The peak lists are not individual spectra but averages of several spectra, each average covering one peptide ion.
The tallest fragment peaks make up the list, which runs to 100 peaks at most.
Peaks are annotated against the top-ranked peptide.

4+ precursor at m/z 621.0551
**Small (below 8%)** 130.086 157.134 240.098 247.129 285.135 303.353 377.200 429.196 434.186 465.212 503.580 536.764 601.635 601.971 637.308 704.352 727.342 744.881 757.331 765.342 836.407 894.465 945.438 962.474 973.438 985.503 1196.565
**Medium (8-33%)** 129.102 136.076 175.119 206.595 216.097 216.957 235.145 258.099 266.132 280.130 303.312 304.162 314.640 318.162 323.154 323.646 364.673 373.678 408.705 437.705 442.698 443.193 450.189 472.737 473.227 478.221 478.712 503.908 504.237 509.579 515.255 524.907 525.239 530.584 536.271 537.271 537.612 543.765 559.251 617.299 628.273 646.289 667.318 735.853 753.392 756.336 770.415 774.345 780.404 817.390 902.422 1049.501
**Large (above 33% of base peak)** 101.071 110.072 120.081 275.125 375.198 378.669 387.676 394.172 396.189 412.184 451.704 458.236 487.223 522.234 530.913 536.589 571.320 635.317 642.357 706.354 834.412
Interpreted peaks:
- 175.119: y1 +R
- 304.162: y2 +E
- 375.198: y3 +A
- 522.234: y4 +M[Oxidation]
- 635.317: y5 +L
- 318.162: y5²⁺
- 706.354: y6 +A
- 834.412: y7 +Q
- 962.474: y8 +Q
- 1049.501: y9 +S
- 1196.565: y10 +F
- 667.318: y11²⁺ +H
- 735.853: y12²⁺ +H
- 536.589: y13³⁺ +H
- 458.236: b4
- 571.320: y5-CH4SO
- 617.299: y5-H2O
- 642.357: y6-CH4SO
- 770.415: y7-CH4SO
- 817.390: y7-NH3
- 408.705: y7-H2O²⁺
- 945.438: y8-NH3
- 472.737: y8-H2O²⁺
- 473.227: y8-NH3²⁺
- 985.503: y9-CH4SO
- 727.342: y12-NH3²⁺
- 412.184: int HHH
- 559.251: int HHHF
- 101.071: imm Q
- 110.072: imm H
- 120.081: imm F
Peptide: ARTEM[Oxidation]LRHHHFSQQALM[Oxidation]AER [0.95]
Chemical formula: C103H165N37O31S2; Calculated mass: 2480.1914 Da; Share of listed intensity explained: 44%; Cleavages seen: 14 of 19

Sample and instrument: Sample origin: Escherichia coli. The fragmentation method was HCD.